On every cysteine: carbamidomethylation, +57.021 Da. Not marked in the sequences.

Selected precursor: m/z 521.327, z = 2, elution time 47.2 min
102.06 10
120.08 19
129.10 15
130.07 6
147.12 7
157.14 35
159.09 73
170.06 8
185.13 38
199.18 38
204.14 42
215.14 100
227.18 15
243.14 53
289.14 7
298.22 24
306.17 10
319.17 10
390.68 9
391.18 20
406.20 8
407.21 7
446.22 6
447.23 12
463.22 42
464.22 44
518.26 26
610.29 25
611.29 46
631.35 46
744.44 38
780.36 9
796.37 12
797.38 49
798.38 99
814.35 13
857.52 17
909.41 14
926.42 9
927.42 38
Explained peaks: 102.06 -> E immonium, 129.10 -> y1-H2O, 147.12 -> y1, 157.14 -> a2, 185.13 -> b2, 204.14 -> y2, 298.22 -> b3, 447.23 -> y4, 518.26 -> y5, 631.35 -> y6, 744.44 -> y7, 857.52 -> y8
Putative IDs:
1. ALIILANEGK: high
Elemental formula: C47H84N12O14; Intensity explained: 28%; Bonds covered: 7 of 9; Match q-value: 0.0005

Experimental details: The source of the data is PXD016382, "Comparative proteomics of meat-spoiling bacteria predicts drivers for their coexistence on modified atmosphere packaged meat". Sample details: material: bacterial cells; medium: meat simulation medium; time: exponential growth phase. Digested with trypsin. For these measurements the instrument was Q Exactive HF-X and fragmentation was done by HCD.